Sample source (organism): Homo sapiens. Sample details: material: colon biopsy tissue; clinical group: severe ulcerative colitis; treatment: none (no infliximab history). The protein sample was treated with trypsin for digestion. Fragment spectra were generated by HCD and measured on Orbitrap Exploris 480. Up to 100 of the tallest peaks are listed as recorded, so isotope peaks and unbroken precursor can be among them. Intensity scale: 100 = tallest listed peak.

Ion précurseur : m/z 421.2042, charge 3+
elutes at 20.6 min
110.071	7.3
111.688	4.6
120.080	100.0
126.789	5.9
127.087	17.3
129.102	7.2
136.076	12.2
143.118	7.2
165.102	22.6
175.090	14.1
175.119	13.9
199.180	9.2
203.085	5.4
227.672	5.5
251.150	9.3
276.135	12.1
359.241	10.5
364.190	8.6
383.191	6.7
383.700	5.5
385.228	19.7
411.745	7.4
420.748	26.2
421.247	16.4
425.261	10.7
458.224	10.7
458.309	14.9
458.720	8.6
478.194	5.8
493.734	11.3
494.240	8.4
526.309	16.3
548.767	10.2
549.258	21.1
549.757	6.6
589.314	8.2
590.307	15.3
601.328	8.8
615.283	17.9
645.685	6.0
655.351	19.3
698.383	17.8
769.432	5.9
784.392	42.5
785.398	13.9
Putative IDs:
1) FQAMEETHLR (99%)
Monoisotopic mass: 1260.5921 Da | Error: -1.1 ppm | Share of listed intensity explained: 53% | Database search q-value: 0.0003 | From protein: F-BAR domain only protein 1 (FCHO1, O14526) | Measured neutral mass: 1260.591 Da
Identified fragments: 175.119 y1, 425.261 y3, 526.309 y4, 655.351 y5, 784.392 y6, 458.224 y7^2, 493.734 y8^2, 276.135 b2, 383.700 y6-H2O^2, 548.767 y9-H2O^2, 549.258 y9-NH3^2, 175.090 int AM-CO, 203.085 int AM, 251.150 int HL, 110.071 imm(H), 120.080 imm(F), 494.240 y8^2 isotope, 549.757 y9-NH3^2 isotope, 785.398 y6 isotope